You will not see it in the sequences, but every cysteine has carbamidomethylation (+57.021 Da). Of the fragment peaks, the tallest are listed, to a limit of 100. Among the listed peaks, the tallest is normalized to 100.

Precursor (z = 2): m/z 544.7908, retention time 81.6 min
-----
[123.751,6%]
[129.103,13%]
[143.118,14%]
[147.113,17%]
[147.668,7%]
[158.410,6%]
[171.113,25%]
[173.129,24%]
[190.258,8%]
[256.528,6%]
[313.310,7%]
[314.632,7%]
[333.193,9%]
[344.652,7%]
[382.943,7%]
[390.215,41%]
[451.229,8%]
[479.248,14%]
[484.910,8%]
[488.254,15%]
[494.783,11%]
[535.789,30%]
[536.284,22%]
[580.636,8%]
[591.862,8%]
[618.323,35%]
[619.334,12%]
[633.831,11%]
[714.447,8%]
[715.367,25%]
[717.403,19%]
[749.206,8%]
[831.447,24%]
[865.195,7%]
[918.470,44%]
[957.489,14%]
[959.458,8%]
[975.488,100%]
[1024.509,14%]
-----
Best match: LGSNVK[+100.0160]GWK
Confidence in the match: secure
Mods: succinylation on K6 | Elemental formula: C49H77N13O15 | Mass error: +0.8 ppm | Share of listed intensity explained: 68% | Measured neutral mass: 1087.567 Da
Fragment matches:
129.103,y1-H2O
143.118,a2
147.113,y1
171.113,b2
333.193,y2
390.215,y3
451.229,y7-NH3²⁺
479.248,y8-H2O²⁺
488.254,y8²⁺
535.789,precursor-H2O²⁺
536.284,precursor-NH3²⁺
618.323,y4
717.403,y5
831.447,y6
918.470,y7
957.489,y8-H2O
975.488,y8

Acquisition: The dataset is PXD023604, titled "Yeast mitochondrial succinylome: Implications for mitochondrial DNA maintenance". Material from Saccharomyces cerevisiae was analysed. The proteins underwent trypsin digestion. Tandem mass spectra were obtained on LTQ Orbitrap Elite by means of HCD fragmentation.